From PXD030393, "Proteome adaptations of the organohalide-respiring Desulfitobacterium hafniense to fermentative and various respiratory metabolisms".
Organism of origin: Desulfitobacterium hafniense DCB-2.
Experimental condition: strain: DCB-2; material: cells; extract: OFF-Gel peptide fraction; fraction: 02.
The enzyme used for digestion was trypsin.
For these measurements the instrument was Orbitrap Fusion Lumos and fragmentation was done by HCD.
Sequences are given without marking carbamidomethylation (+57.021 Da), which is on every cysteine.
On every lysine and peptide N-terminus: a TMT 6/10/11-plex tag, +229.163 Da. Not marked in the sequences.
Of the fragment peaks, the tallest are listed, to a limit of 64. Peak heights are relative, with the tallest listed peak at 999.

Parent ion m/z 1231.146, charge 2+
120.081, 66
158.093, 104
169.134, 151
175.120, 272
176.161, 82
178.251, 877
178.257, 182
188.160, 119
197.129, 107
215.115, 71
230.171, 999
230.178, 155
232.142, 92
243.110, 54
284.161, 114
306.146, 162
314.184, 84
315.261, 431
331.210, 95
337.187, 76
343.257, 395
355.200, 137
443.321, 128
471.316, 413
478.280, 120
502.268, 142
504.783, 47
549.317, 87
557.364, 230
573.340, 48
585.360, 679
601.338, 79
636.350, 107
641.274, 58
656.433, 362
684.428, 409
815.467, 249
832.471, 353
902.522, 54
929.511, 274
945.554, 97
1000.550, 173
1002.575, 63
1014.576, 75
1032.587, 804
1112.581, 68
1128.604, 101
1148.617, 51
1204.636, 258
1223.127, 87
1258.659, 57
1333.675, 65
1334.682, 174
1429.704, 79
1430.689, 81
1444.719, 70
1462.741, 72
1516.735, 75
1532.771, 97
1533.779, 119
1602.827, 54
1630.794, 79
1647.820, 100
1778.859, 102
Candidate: IQNVMNAQEGDSLPVSAFVGR, almost certain
Theoretical neutral mass: 2460.2634 Da
Bonds covered: 18 of 20
Measured neutral mass: 2460.277 Da
Labelled peaks:
120.081, 66 (immonium F)
158.093, 104 (y1-17)
169.134, 151 (internal-PV-28)
175.120, 272 (y1)
176.161, 82 (?)
178.251, 877 (?)
178.257, 182 (?)
188.160, 119 (?)
197.129, 107 (internal-PV)
215.115, 71 (y2-17)
230.171, 999 (intact tag)
230.178, 155 (?)
232.142, 92 (y2)
243.110, 54 (internal-QN)
284.161, 114 (internal-PVS)
306.146, 162 (internal-SAF)
314.184, 84 (y3-17)
315.261, 431 (a1)
331.210, 95 (y3)
337.187, 76 (?)
343.257, 395 (b1)
355.200, 137 (internal-PVSA)
443.321, 128 (a2)
471.316, 413 (b2)
478.280, 120 (y4)
502.268, 142 (internal-PVSAF)
504.783, 47 (?)
549.317, 87 (y5)
557.364, 230 (a3)
573.340, 48 (?)
585.360, 679 (b3)
601.338, 79 (internal-PVSAFV)
636.350, 107 (y6)
641.274, 58 (?)
656.433, 362 (a4)
684.428, 409 (b4)
815.467, 249 (b5)
832.471, 353 (y8)
902.522, 54 (?)
929.511, 274 (b6)
945.554, 97 (y9)
1000.550, 173 (b7)
1002.575, 63 (?)
1014.576, 75 (y10-18)
1032.587, 804 (y10)
1112.581, 68 (?)
1128.604, 101 (b8)
1148.617, 51 (?)
1204.636, 258 (y12)
1223.127, 87 (?)
1258.659, 57 (?)
1333.675, 65 (y13)
1334.682, 174 (?)
1429.704, 79 (b11)
1430.689, 81 (?)
1444.719, 70 (y14-17)
1462.741, 72 (?)
1516.735, 75 (b12)
1532.771, 97 (y15)
1533.779, 119 (y15 iso1)
1602.827, 54 (?)
1630.794, 79 (?)
1647.820, 100 (?)
1778.859, 102 (?)